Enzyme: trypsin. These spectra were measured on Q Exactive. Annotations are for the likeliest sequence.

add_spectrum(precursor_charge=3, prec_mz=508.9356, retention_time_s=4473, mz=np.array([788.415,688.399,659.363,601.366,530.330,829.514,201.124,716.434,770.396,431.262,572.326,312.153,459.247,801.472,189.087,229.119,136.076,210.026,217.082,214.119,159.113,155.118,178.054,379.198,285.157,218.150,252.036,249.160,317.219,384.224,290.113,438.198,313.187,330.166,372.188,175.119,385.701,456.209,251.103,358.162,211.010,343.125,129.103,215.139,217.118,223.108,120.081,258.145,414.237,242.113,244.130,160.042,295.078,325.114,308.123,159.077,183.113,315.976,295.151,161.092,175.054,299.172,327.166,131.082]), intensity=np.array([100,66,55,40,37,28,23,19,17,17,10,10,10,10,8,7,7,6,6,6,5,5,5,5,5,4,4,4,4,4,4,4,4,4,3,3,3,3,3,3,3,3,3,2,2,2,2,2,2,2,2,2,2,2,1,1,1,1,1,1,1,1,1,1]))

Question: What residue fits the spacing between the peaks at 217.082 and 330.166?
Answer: The residue mass of leucine or isoleucine (L/I) is 113.084, which matches the gap of 113.084.

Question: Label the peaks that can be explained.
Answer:
y(1)-H2O 129.103
imm Y 136.076
y(3)(2+) 159.113
a(2) 189.087
y(2)-NH3 201.124
b(2) 217.082
y(2) 218.150
internal SGV 244.130
internal GVT 258.145
internal AVN 285.157
internal YSG-H2O 290.113
internal YSG 308.123
b(3)-H2O 312.153
internal VNV 313.187
y(3) 317.219
b(3) 330.166
internal SAVN 372.188
internal AVNV 384.224
y(4)-NH3 414.237
y(4) 431.262
y(5) 530.330
y(6) 601.366
y(7) 688.399

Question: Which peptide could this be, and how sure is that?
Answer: DTIYSGVTSAVNVAK (0.99)

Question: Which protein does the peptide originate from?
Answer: Perilipin-4 (PLIN4, Q96Q06), residues 632 to 646.

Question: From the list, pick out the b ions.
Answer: b2 and b3.